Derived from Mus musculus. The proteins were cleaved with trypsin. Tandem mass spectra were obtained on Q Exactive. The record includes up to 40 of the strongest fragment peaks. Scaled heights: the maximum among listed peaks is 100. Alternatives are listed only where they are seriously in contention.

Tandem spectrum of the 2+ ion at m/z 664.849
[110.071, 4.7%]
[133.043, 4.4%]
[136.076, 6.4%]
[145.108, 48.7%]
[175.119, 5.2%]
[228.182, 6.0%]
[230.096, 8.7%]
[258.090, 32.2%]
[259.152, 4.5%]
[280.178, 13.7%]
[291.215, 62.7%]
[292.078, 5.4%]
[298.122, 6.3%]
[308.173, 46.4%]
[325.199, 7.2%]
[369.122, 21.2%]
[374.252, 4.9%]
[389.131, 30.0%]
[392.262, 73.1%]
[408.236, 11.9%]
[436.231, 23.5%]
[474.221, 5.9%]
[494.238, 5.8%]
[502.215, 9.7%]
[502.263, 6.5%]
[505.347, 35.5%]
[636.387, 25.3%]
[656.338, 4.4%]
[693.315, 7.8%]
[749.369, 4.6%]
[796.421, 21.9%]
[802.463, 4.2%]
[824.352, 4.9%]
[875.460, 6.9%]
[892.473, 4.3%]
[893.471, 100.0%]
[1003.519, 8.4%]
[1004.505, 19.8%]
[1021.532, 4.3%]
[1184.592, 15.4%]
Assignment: [+144.1021]-YQPC[+57.0215]MLTK[+144.1021]
Chance of being right: 0.99
Calculated monoisotopic mass: 1327.6872 Da | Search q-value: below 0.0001 | From protein: IQ domain-containing protein N (Iqcn, A0A1D5RMD1) | Residues: 210-217
Labelled peaks: y6 893.471, y2 392.262, y1 291.215, tag ion 145.108, b1 308.173, y3 505.347, internal PC[+57.0215] 258.090, internal PC[+57.0215]M 389.131, y4 636.387, b2 436.231, y5 796.421, y7-NH3 1004.505, a1 280.178, a2 408.236, internal PC[+57.0215]ML 502.215, internal PC[+57.0215]-CO 230.096, y7-H2O 1003.519, b4 693.315, y6-H2O 875.460, y7-H2O++ 502.263, Imm-Y 136.076, internal C[+57.0215]M 292.078, b5 824.352, y2-H2O 374.252, precursor-NH3++ 656.338, Imm-C(cam) 133.043, y7 1021.532